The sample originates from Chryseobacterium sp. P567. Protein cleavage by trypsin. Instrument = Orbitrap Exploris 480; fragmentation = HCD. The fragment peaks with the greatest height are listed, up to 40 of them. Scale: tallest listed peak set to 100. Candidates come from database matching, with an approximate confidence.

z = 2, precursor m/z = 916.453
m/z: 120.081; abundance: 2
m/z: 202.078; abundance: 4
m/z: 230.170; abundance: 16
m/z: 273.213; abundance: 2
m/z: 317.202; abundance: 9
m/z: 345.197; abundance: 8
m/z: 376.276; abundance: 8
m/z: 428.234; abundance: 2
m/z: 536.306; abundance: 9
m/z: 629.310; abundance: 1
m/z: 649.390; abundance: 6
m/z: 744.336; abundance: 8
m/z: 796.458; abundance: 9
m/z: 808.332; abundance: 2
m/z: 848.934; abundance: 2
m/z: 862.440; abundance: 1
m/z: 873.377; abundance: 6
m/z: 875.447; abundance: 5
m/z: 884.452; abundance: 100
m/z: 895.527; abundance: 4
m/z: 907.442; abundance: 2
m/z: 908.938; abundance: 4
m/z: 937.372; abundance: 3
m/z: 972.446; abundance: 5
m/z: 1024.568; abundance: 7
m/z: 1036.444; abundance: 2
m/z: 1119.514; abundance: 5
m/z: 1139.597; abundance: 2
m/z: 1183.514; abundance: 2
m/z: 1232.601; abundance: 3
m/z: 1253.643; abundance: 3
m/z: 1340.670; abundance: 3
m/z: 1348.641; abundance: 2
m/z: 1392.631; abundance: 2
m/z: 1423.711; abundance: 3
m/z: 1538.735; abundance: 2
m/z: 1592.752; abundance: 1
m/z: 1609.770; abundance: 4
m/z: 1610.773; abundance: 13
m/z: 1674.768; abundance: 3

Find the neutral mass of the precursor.
Take the m/z, subtract 1.00728, multiply what remains by 2, and you get 1830.891 Da.

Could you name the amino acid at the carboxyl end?
The residue is lysine (K).

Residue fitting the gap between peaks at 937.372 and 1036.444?
Taking the difference yields 99.072, in agreement with valine (V), residue mass 99.068.

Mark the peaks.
{"376.28": "y1 +K(+229.16)", "536.31": "y2 +C(+57.02)", "649.39": "y3 +L", "796.46": "y4 +F", "895.53": "y5 +V", "1024.57": "y6 +E", "1139.60": "y7 +D", "1253.64": "y8 +N", "1340.67": "y9 +S", "345.20": "b1 +(+229.16)-D", "808.33": "b5", "937.37": "b6 +E", "1036.44": "b7 +V", "1183.51": "b8 +F", "1423.71": "y10-CH4SO", "428.23": "b2-CH4SO", "629.31": "b4-CH4SO", "744.34": "b5-CH4SO", "873.38": "b6-CH4SO", "972.45": "b7-CH4SO", "1119.51": "b8-CH4SO", "1232.60": "b9-CH4SO", "1392.63": "b10-CH4SO", "317.20": "a1", "884.45": "p-CH4SO^2", "907.44": "p-H2O^2", "120.08": "imm F", "230.17": "tag ion"}

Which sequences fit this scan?
(+229.16)-DM(+15.99)SNDEVFLC(+57.02)K(+229.16) (prob. 99%)

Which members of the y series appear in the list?
y1, y2, y3, y4, y5, y6, y7, y8 and y9.

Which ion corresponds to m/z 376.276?
The peak at m/z 376.276 belongs to y1, i.e. the last residue (K), charge 1+.